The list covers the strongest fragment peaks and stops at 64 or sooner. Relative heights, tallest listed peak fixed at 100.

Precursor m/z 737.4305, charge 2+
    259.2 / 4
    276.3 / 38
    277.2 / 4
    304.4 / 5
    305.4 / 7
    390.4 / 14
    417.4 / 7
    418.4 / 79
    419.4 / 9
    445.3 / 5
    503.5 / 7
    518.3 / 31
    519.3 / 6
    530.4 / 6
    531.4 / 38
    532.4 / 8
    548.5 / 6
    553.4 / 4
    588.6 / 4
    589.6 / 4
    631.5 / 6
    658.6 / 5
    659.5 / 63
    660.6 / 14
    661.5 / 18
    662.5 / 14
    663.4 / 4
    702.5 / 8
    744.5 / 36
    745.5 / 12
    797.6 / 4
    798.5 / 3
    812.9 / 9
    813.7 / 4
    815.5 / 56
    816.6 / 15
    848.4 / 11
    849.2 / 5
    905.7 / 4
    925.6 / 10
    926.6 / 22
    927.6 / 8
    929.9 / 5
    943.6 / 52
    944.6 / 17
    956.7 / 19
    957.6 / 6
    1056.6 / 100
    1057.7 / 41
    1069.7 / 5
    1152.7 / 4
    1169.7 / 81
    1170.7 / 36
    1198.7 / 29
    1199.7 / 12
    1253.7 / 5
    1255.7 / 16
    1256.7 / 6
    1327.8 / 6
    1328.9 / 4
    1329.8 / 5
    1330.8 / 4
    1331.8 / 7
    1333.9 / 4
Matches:
1. (itraq8)-LLQAPELETR, almost certain, 99%
Calculated monoisotopic mass: 1472.8505 Da
Precursor mass error: -2.8 ppm
Share of listed intensity explained: 71%
Cleavages seen: 7 of 9
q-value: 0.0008
Precursor neutral mass: 1472.846 Da
Order not shown by the fragments: P5-E6, T9-R10
Marked peaks:
  1056.6 y9
  418.4 b1
  659.5 b3
  815.5 y7
  943.6 y8
  1057.7 y9 M+1
  276.3 y2
  531.4 b2
  744.5 y6
  518.3 y4
  1198.7 b8
  926.6 y8-NH3
  956.7 b6
  944.6 y8 M+1
  816.6 y7 M+1
  660.6 b3 M+1
  390.4 a1
  1199.7 b8 M+1
  745.5 y6 M+1
  925.6 y8-H2O
  419.4 b1 M+1
  532.4 b2 M+1
  702.5 a4
  927.6 y8-NH3 M+1
  503.5 a2
  631.5 a3
  957.6 b6 M+1
  519.3 y4 M+1
  1069.7 b7
  797.6 y7-H2O
  259.2 y2-NH3

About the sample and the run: Organism: Rattus rattus. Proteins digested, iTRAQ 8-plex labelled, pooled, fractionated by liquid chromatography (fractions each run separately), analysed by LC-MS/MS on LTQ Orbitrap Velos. The sample: material: INS-1E insulinoma cells; strain: INS-1E. Digestion protease: trypsin. Recorded with CID fragmentation (instrument: LTQ Orbitrap Velos). Fragment masses are of low resolution, good to about 0.5 m/z.